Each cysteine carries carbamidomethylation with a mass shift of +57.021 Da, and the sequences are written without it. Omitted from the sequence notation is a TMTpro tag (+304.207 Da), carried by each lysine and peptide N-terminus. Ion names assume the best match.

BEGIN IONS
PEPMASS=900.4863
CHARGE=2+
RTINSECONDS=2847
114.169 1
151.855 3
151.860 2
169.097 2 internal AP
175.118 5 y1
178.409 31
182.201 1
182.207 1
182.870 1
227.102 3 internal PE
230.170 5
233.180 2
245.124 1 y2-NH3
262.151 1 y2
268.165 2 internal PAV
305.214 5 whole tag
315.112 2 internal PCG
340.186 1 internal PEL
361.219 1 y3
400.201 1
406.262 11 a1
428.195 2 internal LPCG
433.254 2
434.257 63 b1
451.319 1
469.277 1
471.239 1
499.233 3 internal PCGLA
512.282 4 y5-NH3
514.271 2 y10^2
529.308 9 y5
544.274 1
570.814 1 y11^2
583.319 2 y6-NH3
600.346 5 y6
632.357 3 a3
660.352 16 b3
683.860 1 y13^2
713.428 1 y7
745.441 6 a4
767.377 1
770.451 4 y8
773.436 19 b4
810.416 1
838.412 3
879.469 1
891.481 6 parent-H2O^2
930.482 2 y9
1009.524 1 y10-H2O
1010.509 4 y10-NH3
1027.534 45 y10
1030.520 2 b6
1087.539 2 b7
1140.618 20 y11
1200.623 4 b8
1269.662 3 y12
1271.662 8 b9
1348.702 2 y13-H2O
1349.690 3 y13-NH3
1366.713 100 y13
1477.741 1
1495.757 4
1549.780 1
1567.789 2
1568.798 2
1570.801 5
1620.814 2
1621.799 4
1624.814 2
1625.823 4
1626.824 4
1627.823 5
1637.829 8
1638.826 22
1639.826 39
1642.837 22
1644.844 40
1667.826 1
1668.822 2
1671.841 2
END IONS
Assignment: EPELPCGLAPAVSR, 99%
Elemental formula: C72[13C]7H131N19[15N]2O24S | Mass error: +0.5 ppm | Explained intensity: 61% | Cleavages seen: 12 of 13 | From protein: Gem-associated protein 5 (GEMIN5, Q8TEQ6) | Residues: 788-801 | Measured neutral mass: 1798.958 Da | Order not fixed by the main ion series: P10-A11

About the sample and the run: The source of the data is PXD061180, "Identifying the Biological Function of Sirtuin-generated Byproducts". This sample is of Homo sapiens origin. The sample: strain: HCT116; material: cell lysate; extract: soluble fraction after 48-58 °C heat gradient; multiplexed treatments: water control, O-acetyl-ADP-ribose, ADP-ribose, nicotinamide, NAD, AMP (1 mM each). Digestion: trypsin. The measurements used Orbitrap Fusion Lumos as the mass spectrometer and HCD for fragmentation.